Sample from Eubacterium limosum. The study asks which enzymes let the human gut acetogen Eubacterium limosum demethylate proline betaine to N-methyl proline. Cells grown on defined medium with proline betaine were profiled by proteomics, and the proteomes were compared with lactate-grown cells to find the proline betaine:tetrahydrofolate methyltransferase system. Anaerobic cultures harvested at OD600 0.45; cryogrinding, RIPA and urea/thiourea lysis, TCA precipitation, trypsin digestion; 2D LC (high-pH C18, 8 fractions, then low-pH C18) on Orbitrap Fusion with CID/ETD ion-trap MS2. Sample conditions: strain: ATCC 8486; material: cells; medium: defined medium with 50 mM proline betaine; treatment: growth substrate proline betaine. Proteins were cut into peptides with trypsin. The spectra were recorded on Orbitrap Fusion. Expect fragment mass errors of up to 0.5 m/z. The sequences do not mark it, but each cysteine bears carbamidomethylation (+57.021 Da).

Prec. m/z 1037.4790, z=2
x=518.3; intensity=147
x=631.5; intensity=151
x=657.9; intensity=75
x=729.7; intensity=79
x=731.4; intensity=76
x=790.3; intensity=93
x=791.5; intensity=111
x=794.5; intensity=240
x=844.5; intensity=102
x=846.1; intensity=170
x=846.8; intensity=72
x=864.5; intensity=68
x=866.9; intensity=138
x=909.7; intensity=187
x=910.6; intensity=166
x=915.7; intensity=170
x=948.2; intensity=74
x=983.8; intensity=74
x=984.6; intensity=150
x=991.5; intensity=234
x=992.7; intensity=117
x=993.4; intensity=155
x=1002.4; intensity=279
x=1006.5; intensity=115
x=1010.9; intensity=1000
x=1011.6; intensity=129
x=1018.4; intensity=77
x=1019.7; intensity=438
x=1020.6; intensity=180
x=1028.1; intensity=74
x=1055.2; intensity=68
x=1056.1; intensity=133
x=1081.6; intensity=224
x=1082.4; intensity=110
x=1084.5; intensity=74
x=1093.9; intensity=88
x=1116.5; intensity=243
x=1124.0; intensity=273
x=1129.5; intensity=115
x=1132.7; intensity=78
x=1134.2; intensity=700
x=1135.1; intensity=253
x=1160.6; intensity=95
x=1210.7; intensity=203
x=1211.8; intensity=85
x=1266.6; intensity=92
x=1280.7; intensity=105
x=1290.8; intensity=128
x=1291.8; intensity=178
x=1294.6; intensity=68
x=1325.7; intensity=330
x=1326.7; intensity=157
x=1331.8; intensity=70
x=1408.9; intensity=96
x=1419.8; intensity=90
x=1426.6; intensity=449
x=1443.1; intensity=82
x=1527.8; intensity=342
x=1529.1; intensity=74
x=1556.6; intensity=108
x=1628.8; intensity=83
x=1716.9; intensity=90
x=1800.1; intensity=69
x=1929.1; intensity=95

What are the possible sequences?
IMNSTTTDEATDYLLEEK 0.99

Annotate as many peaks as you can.
518.3: y(4)
631.5: y(5)
731.4: b(7)-H2O
794.5: y(6)
864.5: b(8)
909.7: y(7)
915.7: y(16) 2+
993.4: b(9)
1010.9: y(8)
1081.6: y(9)
1082.4: y(9) iso1
1210.7: y(10)
1211.8: y(10) iso1
1280.7: b(12)
1325.7: y(11)
1326.7: y(11) iso1
1426.6: y(12)
1527.8: y(13)
1556.6: b(14)
1628.8: y(14)

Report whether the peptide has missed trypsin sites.
None present.

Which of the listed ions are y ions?
y4, y5, y6, y7, y8, y9, y10, y11, y12, y13, y14 and y16.